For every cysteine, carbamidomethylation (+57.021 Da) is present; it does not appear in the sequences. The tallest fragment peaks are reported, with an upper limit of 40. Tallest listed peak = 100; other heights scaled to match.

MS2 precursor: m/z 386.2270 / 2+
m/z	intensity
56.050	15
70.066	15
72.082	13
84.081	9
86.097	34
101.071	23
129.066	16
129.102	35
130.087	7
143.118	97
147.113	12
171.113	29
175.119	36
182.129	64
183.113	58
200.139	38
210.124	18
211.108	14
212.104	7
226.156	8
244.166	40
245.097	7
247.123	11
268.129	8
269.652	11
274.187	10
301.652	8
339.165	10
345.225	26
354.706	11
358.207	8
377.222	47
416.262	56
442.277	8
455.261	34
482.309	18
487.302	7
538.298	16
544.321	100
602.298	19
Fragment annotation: y1+ = 175.119; y2+ = 274.187; y3+ = 345.225; y4+ = 416.262; y5+ = 487.302; y6+ = 544.321; b2-H2O+ = 210.124; b2-NH3+ = 211.108; b3-NH3+ = 268.129; b4-NH3+ = 339.165; a1+ = 101.071; a2+ = 200.139; p-H2O++ = 377.222; int GA = 129.066; int AV-CO = 143.118; int AV = 171.113; immonium V = 72.082
ID: QVGAAAVR 99%
PTMs: none; Chemical formula: C32H58N12O10; Theoretical neutral mass: 770.4399 Da; Precursor mass error: -0.6 ppm; Explained intensity: 55%; Backbone bonds with an ion: 6 of 7; Protein match: DUF4232 domain-containing protein (FRAAL4936, Q0RG12); Location: 44-51; Species: Frankia alni; Neutral mass: 770.439 Da; Residues the ladder does not order: Q1-V2

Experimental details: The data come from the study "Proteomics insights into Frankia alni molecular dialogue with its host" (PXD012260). In terms of species, the sample is from Frankia alni ACN14a. Proteins briefly run into SDS-PAGE, excised as a single band, trypsin-digested; peptides analysed by nanoLC-MS/MS on a Q Exactive HF. Sample conditions: strain: ACN14a. Protein digestion was performed with trypsin.